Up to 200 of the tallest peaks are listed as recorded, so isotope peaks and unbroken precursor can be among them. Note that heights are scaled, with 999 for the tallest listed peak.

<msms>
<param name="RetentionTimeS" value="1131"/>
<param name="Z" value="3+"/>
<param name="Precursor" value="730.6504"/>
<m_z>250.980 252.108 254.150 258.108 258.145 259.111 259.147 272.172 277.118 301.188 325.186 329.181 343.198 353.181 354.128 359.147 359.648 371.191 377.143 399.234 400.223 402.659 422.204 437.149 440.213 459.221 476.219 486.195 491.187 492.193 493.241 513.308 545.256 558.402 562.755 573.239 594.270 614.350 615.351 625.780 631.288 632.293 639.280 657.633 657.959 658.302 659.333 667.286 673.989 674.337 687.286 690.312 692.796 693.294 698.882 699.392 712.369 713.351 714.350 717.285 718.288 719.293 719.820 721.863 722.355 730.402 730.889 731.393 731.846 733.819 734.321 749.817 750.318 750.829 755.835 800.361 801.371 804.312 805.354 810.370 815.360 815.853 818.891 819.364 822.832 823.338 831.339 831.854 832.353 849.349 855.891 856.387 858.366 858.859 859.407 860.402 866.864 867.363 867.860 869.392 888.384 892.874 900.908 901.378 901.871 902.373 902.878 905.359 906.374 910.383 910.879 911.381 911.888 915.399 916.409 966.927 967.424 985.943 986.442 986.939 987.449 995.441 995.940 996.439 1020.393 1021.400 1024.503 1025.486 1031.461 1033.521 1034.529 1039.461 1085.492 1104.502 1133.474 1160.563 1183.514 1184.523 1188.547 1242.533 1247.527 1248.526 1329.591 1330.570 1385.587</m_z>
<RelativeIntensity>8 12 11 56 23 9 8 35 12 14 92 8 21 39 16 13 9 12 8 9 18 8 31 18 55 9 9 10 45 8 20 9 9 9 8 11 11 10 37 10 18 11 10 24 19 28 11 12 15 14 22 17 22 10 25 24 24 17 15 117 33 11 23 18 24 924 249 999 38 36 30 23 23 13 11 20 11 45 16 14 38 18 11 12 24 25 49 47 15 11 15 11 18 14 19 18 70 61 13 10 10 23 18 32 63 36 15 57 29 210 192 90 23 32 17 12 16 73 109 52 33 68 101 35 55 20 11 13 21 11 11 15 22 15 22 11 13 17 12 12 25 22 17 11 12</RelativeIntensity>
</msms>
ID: EAGLSAYNHNLDTSPEHYGD - 0.99
Modified residues: none
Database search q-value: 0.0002
Cleavage: one end was not made by the enzyme
Order taken from the database: E1-A2, P15-E16, Y18-D20
Peak identities: [(354.13, "y3"), (491.19, "y4"), (717.29, "y6"), (359.15, "y6++"), (804.31, "y7"), (402.66, "y7++"), (905.36, "y8"), (1020.39, "y9"), (1133.47, "y10"), (1247.53, "y11"), (692.80, "y12++"), (749.82, "y13++"), (831.34, "y14++"), (866.86, "y15++"), (910.38, "y16++"), (966.93, "y17++"), (995.44, "y18++"), (258.11, "b3"), (371.19, "b4"), (822.83, "y14-NH3++"), (858.37, "y15-NH3++"), (901.38, "y16-H2O++"), (901.87, "y16-NH3++"), (986.44, "y18-H2O++"), (353.18, "b4-H2O"), (440.21, "b5-H2O"), (1039.46, "b10-H2O"), (343.20, "a4"), (252.11, "internal-NH"), (258.15, "internal-GLS"), (329.18, "internal-AGLS"), (259.11, "b3 iso1"), (259.15, "internal-GLS iso1"), (359.65, "y6++ iso1"), (492.19, "y4 iso1"), (693.29, "y12++ iso1"), (718.29, "y6 iso1"), (719.29, "y6 iso2"), (750.32, "y13++ iso1"), (823.34, "y14-NH3++ iso1"), (867.36, "y15++ iso1"), (867.86, "y15++ iso2"), (902.37, "y16-NH3++ iso1"), (902.88, "y16-NH3++ iso2"), (910.88, "y16++ iso1"), (911.38, "y16++ iso2"), (911.89, "y16++ iso3"), (967.42, "y17++ iso1"), (986.94, "y18-H2O++ iso1"), (987.45, "y18-H2O++ iso2"), (995.94, "y18++ iso1"), (996.44, "y18++ iso2"), (1021.40, "y9 iso1"), (1248.53, "y11 iso1")]

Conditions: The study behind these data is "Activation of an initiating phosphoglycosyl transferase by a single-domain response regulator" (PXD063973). The sample is from Myxococcus xanthus DK 1622. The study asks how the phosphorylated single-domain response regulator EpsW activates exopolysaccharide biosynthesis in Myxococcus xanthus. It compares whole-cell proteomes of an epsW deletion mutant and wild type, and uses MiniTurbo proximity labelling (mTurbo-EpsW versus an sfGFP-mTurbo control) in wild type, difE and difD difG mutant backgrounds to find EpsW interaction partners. The sample: strain: DK1622 background; material: cells. Enzyme used for proteolysis: trypsin. MS2 spectra: HCD, acquired on Orbitrap Exploris 480.